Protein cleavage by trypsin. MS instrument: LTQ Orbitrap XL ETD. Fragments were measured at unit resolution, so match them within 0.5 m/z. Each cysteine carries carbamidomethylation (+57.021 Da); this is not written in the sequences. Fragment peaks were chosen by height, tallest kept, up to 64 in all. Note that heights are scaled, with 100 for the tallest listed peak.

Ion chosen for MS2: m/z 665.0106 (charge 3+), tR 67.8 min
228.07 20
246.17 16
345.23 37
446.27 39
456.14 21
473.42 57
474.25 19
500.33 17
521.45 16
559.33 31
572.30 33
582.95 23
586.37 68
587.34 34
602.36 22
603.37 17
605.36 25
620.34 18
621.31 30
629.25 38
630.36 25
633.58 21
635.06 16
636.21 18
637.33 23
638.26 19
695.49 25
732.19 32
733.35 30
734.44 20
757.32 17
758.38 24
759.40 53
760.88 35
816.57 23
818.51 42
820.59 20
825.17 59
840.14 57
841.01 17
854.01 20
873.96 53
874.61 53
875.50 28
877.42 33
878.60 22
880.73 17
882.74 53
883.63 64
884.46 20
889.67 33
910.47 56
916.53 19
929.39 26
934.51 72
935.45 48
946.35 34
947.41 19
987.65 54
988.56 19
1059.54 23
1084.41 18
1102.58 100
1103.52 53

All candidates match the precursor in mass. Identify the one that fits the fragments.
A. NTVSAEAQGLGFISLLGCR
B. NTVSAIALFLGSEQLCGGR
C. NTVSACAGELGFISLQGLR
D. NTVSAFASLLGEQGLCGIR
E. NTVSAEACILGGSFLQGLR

E fits best.

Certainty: high
Peak identities: 345.23 [y(3)] | 473.42 [y(4)] | 586.37 [y(5)] | 820.59 [y(7)] | 877.42 [y(8)] | 934.51 [y(9)] | 840.14 [y(16)^2] | 889.67 [y(17)^2] | 602.36 [b(6)] | 946.35 [b(9)] | 1059.54 [b(10)] | 825.17 [b(16)^2] | 521.45 [b(10)-H2O^2] | 695.49 [b(14)-H2O^2] | 456.14 [b(5)-NH3 or y(4)-NH3] | 760.88 [y(14)^2 or b(15)^2] | 474.25 [y(4)+i] | 878.60 [y(8)+i] | 935.45 [y(9)+i] | 947.41 [b(9)+i]